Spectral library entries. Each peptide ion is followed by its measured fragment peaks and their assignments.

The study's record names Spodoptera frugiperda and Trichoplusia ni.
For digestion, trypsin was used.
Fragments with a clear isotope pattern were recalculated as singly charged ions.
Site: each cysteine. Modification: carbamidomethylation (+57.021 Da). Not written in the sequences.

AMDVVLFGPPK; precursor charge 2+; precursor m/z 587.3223
```text
127.087/446 [int. GP-CO],
145.097/50,
155.081/55 [int. GP],
173.093/80,
175.074/15,
175.090/446 [a2],
183.150/61,
187.108/102 [int. DV-CO],
203.085/194 [b2],
211.144/32,
215.103/54 [int. DV],
226.154/16 [y2-H2O],
244.166/108 [y2],
247.075/112 [int. MD],
252.137/79 [int. GPP],
270.147/15,
280.167/114,
298.175/17,
314.171/84 [int. DVV],
318.112/504 [b3],
323.208/27 [y3-H2O],
337.189/40,
341.219/533 [y3],
344.214/45,
346.143/40 [int. MDV],
349.188/86,
363.204/85,
367.200/39,
389.185/103 [a4],
398.241/445 [y4],
401.728/38,
408.226/112,
417.179/131 [b4],
424.256/34,
427.253/34 [int. DVVL],
434.240/106,
477.283/31,
488.254/16 [a5],
505.277/927,
516.246/18 [b5],
545.309/357 [y5],
602.330/871,
606.327/50,
618.363/26,
633.336/37,
658.390/483 [y6],
660.369/34,
677.363/289,
687.398/35,
705.396/48,
715.417/307,
756.408/16,
757.462/751 [y7],
774.424/71,
784.437/209,
802.459/23,
853.457/200,
856.530/310 [y8],
871.468/624,
889.476/99,
971.557/999 [y9],
1025.546/26,
1043.545/37,
1061.561/46
```
Estimated confidence: 0.99

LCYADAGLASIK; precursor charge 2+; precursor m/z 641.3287
```text
120.081/23,
129.102/23 [y1-H2O],
130.086/21 [y1-NH3],
131.118/264,
133.043/14 [imm. C(cam)],
136.076/150 [imm. Y],
144.558/13,
147.113/68 [y1],
157.134/68,
171.113/14 [int. GL],
173.128/20,
175.118/19,
183.149/27,
201.086/16,
217.137/25,
244.095/21 [int. DAG],
245.133/28,
246.127/146 [a2],
257.096/95,
274.122/419 [b2],
296.108/129 [int. CY-CO],
296.162/61,
314.171/122,
324.102/27 [int. CY],
332.109/21,
346.174/26,
347.230/78 [y3],
385.209/106,
395.136/23 [int. CYA],
418.267/94 [y4],
426.737/18,
428.217/32,
437.189/26 [b3],
456.246/25,
497.236/20,
585.297/25,
587.354/21,
588.372/81 [y6],
591.287/22,
597.320/17,
614.356/47,
630.356/28,
633.326/21,
659.409/170 [y7],
696.347/23,
715.401/32,
758.420/63,
774.441/254 [y8],
829.453/133,
845.475/598 [y9],
857.450/19,
883.432/35,
900.489/161,
939.487/28,
971.525/197,
1008.538/999 [y10],
1168.583/31,
1169.566/64,
1226.528/22
```
Estimated confidence: 0.99

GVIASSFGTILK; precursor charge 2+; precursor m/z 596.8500
```text
120.080/163 [imm. F],
129.103/294 [a2],
136.075/70,
143.011/28,
147.113/63 [y1],
157.097/159 [b2],
157.133/65 [int. IA-CO],
171.112/34,
173.128/54,
175.118/44,
178.235/203,
183.112/38,
185.128/63 [int. IA],
185.165/188 [int. VI-CO],
190.055/44,
201.124/57,
213.161/38 [int. VI],
227.678/36,
242.345/36,
249.120/40,
260.197/58 [y2],
270.150/36,
270.182/237 [b3],
287.008/39,
311.170/39,
341.219/60 [b4],
356.070/60,
357.068/394,
479.356/47,
531.349/60 [y5],
574.551/40,
575.281/48,
678.417/53 [y6],
733.371/57,
765.449/80 [y7],
808.497/60,
834.467/62 [y8-H2O],
852.478/532 [y8],
853.492/202,
879.436/73,
905.492/59,
907.205/41,
917.425/44,
923.518/999 [y9],
1036.602/246 [y10],
1175.598/275,
1191.609/143
```
Estimated confidence: 0.99

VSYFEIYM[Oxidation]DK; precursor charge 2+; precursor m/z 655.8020
```text
120.081/79 [imm. F],
129.102/38 [y1-H2O],
136.076/475 [imm. Y],
141.102/27,
147.113/25 [y1],
159.113/91 [a2],
169.097/26 [b2-H2O],
175.119/34,
187.107/85 [b2],
223.108/71,
226.119/127,
249.160/41,
251.102/25,
262.142/25 [y2],
277.119/40,
278.150/41,
283.144/160,
296.158/48,
332.161/77 [b3-H2O],
335.149/25,
337.151/32,
339.203/65,
341.214/30,
342.238/29,
345.178/24 [y3-CH4SO],
390.202/25 [int. FEI],
409.175/25 [y3],
438.274/24,
440.179/25 [int. YFE],
472.290/25,
508.243/78 [y4-CH4SO],
509.309/25,
542.240/64,
545.304/70,
570.301/30,
572.239/166 [y4],
575.821/36,
617.276/26,
628.330/35,
646.349/183,
647.363/56,
685.325/126 [y5],
745.419/28,
750.367/81 [y6-CH4SO],
780.426/25,
797.371/27,
802.444/104,
814.362/238 [y6],
889.437/83,
897.441/159 [y7-CH4SO],
953.473/65,
961.421/173 [y7],
962.443/104,
974.518/89,
1054.562/25,
1060.502/94 [y8-CH4SO],
1071.584/64,
1125.514/38,
1148.536/34,
1168.630/102,
1196.552/262,
1198.496/227,
1211.527/112 [y9],
1311.578/999
```
Estimated confidence: 0.99

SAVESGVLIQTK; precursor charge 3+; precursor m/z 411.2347
```text
120.081/99,
129.102/163 [y1-H2O],
130.087/38 [y1-NH3],
131.082/285 [a2],
136.075/45,
141.102/34,
143.118/56 [int. AV-CO],
147.113/143 [y1],
159.076/146 [b2],
171.114/39 [int. AV],
175.120/107,
178.212/153,
183.075/36,
183.115/29,
185.093/44,
197.127/43,
199.072/37,
199.180/278 [int. LI-CO],
200.139/39,
201.123/150 [int. VE-CO],
204.134/40,
212.103/53,
213.123/131,
215.648/161,
227.176/112 [int. LI],
229.118/148 [int. VE],
230.116/31,
230.151/64 [a3],
237.124/147,
242.150/168 [int. IQ],
244.130/46 [int. SGV],
248.160/425 [y2],
258.145/162 [b3],
285.118/241,
299.172/57,
301.698/48 [y5^2],
303.131/45,
325.115/39,
340.200/45,
341.184/47,
355.161/49,
355.232/63 [int. LIQ],
358.208/337 [y3-H2O],
359.193/587 [y3-NH3],
376.217/360 [y3],
384.188/179,
387.188/127 [b4],
396.153/60,
402.203/38,
414.162/141,
432.176/35,
452.238/30,
454.266/46,
478.280/41,
489.303/999 [y4],
495.222/45,
503.245/30 [a6],
513.229/229 [b6-H2O],
531.242/128 [b6],
558.361/111,
602.390/882 [y5],
708.359/50,
842.596/34,
845.501/60 [y8]
```
Estimated confidence: 0.99